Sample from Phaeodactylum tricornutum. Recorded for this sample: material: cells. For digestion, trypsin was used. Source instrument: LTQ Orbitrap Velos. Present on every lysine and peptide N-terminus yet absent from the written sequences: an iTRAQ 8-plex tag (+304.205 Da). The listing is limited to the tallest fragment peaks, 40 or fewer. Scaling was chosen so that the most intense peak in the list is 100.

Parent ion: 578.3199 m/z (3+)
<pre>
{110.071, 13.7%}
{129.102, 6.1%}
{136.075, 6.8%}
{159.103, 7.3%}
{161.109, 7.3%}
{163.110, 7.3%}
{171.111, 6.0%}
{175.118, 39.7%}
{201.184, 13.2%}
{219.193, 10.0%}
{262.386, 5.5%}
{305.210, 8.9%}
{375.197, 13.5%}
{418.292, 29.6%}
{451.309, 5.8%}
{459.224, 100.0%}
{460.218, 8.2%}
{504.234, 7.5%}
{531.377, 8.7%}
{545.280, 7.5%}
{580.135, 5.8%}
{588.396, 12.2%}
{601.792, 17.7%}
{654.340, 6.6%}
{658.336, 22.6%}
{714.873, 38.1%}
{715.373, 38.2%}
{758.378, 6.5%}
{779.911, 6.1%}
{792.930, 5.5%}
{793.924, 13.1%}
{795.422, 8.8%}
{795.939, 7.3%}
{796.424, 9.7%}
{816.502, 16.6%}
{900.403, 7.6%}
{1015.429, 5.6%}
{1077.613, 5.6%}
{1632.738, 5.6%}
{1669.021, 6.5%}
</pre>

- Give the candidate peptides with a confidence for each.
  {"LLGLDGAREEAER": "high, 99%"}

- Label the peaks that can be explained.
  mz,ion
459.224,y8^2+
175.118,y1
418.292,b1
658.336,y12^2+
601.792,y11^2+
816.502,b5
375.197,y3
588.396,b3
305.210,tag ion
531.377,b2
900.403,y8-NH3
504.234,y4
779.911,b12^2+
171.111,int. LG
1015.429,y9-NH3

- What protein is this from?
  Uncharacterized protein (PTTT1_LOCUS47475, A0A8J9SHV6), residues 150 to 162.

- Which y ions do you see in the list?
  y1, y3, y4, y8, y11 and y12.